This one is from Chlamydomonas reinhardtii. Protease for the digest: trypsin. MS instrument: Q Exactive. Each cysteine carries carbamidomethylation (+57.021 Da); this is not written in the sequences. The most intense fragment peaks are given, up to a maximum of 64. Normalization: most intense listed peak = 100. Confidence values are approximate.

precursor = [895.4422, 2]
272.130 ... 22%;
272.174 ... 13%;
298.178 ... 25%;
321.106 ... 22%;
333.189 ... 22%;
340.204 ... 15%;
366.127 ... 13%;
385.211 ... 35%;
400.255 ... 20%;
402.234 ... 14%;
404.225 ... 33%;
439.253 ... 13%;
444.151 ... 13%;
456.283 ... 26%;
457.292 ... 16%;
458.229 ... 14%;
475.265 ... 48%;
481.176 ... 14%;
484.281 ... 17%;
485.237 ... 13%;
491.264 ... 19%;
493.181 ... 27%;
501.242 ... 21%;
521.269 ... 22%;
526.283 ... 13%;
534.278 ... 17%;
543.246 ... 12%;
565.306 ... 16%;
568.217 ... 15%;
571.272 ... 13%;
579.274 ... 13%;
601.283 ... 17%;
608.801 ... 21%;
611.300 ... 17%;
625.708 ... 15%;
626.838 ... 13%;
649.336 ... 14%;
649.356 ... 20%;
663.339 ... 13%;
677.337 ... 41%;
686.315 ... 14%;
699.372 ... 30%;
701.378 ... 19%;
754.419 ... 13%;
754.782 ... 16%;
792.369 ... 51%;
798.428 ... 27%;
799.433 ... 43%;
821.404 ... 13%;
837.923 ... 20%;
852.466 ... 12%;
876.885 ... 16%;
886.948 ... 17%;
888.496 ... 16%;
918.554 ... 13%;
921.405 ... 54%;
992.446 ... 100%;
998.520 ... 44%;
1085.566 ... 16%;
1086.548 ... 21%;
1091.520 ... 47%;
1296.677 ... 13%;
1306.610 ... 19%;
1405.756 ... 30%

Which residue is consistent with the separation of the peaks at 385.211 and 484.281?
Difference 99.070, in line with valine (V) (residue mass 99.068).

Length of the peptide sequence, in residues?
18 residues.

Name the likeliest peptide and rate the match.
EAALVSQVAEDMAAAASR [firm]

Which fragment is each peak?
y(3) 333.189; y(4) 404.225; y(5) 475.265; y(7) 677.337; y(8) 792.369; y(9) 921.405; y(10) 992.446; y(11) 1091.520; y(13) 1306.610; b(4) 385.211; b(5) 484.281; b(7) 699.372; b(8) 798.428; b(10) 998.520; y(5)-NH3 458.229; y(12)-H2O^2+ 601.283; a(5) 456.283

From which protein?
Acyl-coenzyme A oxidase (CHLRE_16g687350v5, A0A2K3CUM5), residues 484 to 501.

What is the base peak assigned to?
The ion y(10) accounts for m/z 992.446: the last 10 residues (AEDMAAAASR), charge 1+.